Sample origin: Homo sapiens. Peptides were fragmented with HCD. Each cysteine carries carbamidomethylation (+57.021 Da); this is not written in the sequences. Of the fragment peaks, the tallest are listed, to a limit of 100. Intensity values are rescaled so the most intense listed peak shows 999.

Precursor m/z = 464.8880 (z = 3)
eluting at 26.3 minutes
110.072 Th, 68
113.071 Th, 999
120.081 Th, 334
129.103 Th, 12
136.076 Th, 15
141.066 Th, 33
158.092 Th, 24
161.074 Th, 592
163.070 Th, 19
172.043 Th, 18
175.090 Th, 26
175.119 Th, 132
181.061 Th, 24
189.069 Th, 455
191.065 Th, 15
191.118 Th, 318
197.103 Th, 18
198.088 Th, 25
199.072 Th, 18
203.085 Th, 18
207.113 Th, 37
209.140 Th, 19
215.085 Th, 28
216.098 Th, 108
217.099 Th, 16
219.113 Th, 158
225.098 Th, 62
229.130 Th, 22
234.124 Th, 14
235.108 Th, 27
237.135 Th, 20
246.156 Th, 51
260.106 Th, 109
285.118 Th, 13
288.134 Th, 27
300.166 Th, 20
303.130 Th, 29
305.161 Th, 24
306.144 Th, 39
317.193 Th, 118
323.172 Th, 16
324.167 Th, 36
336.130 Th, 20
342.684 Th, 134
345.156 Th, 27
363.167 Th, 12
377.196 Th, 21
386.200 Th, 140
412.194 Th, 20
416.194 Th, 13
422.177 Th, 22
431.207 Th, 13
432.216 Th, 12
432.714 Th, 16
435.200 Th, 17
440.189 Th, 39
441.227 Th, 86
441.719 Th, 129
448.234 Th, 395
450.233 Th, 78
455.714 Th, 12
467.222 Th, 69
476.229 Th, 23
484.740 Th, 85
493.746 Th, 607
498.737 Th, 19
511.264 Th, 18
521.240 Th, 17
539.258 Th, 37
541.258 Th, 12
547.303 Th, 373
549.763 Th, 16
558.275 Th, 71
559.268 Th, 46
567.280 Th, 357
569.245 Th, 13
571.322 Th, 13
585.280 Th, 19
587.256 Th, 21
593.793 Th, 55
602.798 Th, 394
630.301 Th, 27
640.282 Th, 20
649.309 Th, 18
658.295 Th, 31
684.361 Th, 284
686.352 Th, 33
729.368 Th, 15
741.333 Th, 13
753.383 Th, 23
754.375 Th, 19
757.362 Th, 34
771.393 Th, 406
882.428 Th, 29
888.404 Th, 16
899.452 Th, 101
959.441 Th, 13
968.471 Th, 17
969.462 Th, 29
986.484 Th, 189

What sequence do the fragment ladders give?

Taking the precursor at m/z 464.8880 with its charge of 3+, we get a neutral mass of 1391.642 Da.

y ions: C-terminus first, starting mass water plus a proton (19.018):
y1 175.119: +156.101 = R
y2 246.156: +71.037 = A
y3 317.193: +71.037 = A
y4 448.234: +131.041 = M
y5 547.303: +99.069 = V
y6 684.361: +137.058 = H
y7 771.393: +87.032 = S
y8 899.452: +128.059 = Q
y9 986.484: +87.032 = S
Subtracting the last y ion from MH+: 406.17 = an unread stretch

b fragments, read from the N-terminus, starting with one proton (1.007):
b2 189.069: +188.062 = a gap (could be G + M, or S + T, in either order)
b3 260.106: +71.037 = A

Joining the ladders at b 260.106 and y 986.484: 147.07 = F

So far the sequence reads <188.062>AFSQSHVMAAR, with masses in place of the unread parts.

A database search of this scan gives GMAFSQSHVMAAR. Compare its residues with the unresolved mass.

188.062 Da is GM, whose residues add up to 188.062.
Peptide mass: 1391.644 Da (calculated).

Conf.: 99%
Peak labels:
| m/z | ion |
|---|---|
| 110.07 | imm H |
| 120.08 | imm F |
| 158.09 | y1-NH3 |
| 161.07 | a2 |
| 175.09 | internal MA-CO |
| 175.12 | y1 |
| 189.07 | b2 |
| 191.12 | internal AF-CO |
| 197.10 | internal SH-CO |
| 198.09 | internal SQ-H2O |
| 203.09 | internal MA |
| 207.11 | internal FS-CO |
| 209.14 | internal HV-CO |
| 216.10 | internal SQ |
| 217.10 | internal FS-H2O |
| 219.11 | internal AF |
| 225.10 | internal SH |
| 229.13 | y2-NH3 |
| 235.11 | internal FS |
| 237.14 | internal HV |
| 246.16 | y2 |
| 260.11 | b3 |
| 285.12 | internal SQS-H2O |
| 288.13 | internal AFS-H2O |
| 300.17 | y3-NH3 |
| 303.13 | internal SQS |
| 306.14 | internal AFS |
| 317.19 | y3 |
| 324.17 | internal SHV |
| 342.68 | y6++ |
| 345.16 | internal FSQ-H2O |
| 363.17 | internal FSQ |
| 377.20 | y7-H2O++ |
| 386.20 | y7++ |
| 431.21 | y4-NH3 |
| 440.19 | internal SQSH |
| 441.23 | y8-H2O++ |
| 441.72 | y8-NH3++ |
| 448.23 | y4 |
| 450.23 | y8++ |
| 484.74 | y9-H2O++ |
| 493.75 | y9++ |
| 547.30 | y5 |
| 558.28 | y10-H2O++ |
| 567.28 | y10++ |
| 593.79 | y11-H2O++ |
| 602.80 | y11++ |
| 684.36 | y6 |
| 753.38 | y7-H2O |
| 771.39 | y7 |
| 882.43 | y8-NH3 |
| 899.45 | y8 |
| 968.47 | y9-H2O |
| 969.46 | y9-NH3 |
| 986.48 | y9 |